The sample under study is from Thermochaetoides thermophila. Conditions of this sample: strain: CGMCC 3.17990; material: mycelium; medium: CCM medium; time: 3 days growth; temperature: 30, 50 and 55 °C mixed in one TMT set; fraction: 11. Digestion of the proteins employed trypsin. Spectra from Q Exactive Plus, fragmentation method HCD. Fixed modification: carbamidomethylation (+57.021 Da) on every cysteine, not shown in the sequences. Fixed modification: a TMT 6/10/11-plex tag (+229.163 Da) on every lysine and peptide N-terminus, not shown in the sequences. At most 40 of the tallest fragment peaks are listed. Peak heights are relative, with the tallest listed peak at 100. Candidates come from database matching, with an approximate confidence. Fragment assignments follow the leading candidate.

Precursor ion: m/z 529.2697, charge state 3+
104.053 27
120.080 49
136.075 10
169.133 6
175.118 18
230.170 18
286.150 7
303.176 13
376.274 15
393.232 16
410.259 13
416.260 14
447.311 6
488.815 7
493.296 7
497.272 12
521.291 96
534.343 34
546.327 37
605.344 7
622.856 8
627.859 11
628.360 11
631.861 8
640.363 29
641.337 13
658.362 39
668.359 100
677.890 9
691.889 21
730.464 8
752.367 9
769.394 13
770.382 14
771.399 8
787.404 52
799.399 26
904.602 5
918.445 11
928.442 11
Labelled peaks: 175.118 y1 | 303.176 y2 | 416.260 y3 | 658.362 y5 | 787.404 y6 | 918.445 y7 | 393.232 b1 | 521.291 b2 | 668.359 b3 | 799.399 b4 | 928.442 b5 | 286.150 y2-NH3 | 641.337 y5-NH3 | 769.394 y6-H2O | 770.382 y6-NH3 | 493.296 a2 | 640.363 a3 | 771.399 a4 | 104.053 imm M | 120.080 imm F | 136.075 imm Y | 230.170 intact tag
Likeliest peptide: YQFMEQNLQR
Certainty: confident
Other possibilities: -
Modified residues: only the fixed ones; Calculated mass: 1584.7922 Da; Bond coverage: 8 of 9; From protein: Prefoldin subunit 3 (CTHT_0016360, G0S287); Location: 54-63; Species: Chaetomium thermophilum